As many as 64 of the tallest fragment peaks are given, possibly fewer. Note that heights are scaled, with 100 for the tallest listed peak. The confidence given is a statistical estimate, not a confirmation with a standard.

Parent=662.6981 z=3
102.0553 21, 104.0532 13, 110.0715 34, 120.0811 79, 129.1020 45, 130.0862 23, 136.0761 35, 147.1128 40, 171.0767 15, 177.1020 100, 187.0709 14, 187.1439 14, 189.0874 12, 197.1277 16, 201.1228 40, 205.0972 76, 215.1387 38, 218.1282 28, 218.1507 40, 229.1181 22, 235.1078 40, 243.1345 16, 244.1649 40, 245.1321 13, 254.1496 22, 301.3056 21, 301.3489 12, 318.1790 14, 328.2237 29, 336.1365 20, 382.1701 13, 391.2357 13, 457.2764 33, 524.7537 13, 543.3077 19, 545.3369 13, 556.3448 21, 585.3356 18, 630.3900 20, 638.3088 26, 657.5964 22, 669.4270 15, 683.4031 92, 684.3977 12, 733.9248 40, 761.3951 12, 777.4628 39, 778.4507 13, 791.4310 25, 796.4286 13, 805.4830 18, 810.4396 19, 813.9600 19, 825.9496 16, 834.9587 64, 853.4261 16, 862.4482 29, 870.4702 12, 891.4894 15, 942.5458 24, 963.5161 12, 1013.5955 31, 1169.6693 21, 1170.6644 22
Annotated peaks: 147.1128 = y1 +K; 545.3369 = y4 +LER; 805.4830 = y6 +FI; 942.5458 = y7 +H; 1013.5955 = y8 +A; 1169.6693 = y10 +GV; 585.3356 = y10²⁺; 683.4031 = y12²⁺ +PV; 733.9248 = y13²⁺ +T; 791.4310 = y14²⁺ +D; 834.9587 = y15²⁺ +S; 891.4894 = y16²⁺ +L; 205.0972 = b2 +GF; 318.1790 = b3 +L; 129.1020 = y1-H2O; 130.0862 = y1-NH3; 825.9496 = y15-H2O²⁺; 177.1020 = a2; 197.1277 = int(PV); 201.1228 = int(LS); 215.1387 = int(LE-CO); 243.1345 = int(LE); 254.1496 = int(PVG); 102.0553 = immonium E; 110.0715 = immonium H; 120.0811 = immonium F; 1170.6644 = y10 M+1
Interpretation: GFLSDTPVGVAHFILERK
Match probability: 99%
Next best: -
PTMs: none | Chemical formula: C92H144N24O25 | Share of listed intensity explained: 56% | Cleavages seen: 11 of 17 | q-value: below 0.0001 | Source protein: IQ motif and SEC7 domain-containing protein 2 (Iqsec2, Q5DU25) | Protein's organism: Mus musculus | Observed mass: 1985.072 Da | Residues the ladder does not order: G1-F2, P7-V8, G9-V10, F13-I14, L15-R17

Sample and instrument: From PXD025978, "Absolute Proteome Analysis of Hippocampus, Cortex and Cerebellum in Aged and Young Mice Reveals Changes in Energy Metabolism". Derived from Mus musculus. Sample conditions: strain: C57BL/10J; extract: SDS lysate, MED FASP LysC and trypsin digest. The digestion used trypsin. Which instrument and fragmentation? Q Exactive HF and HCD.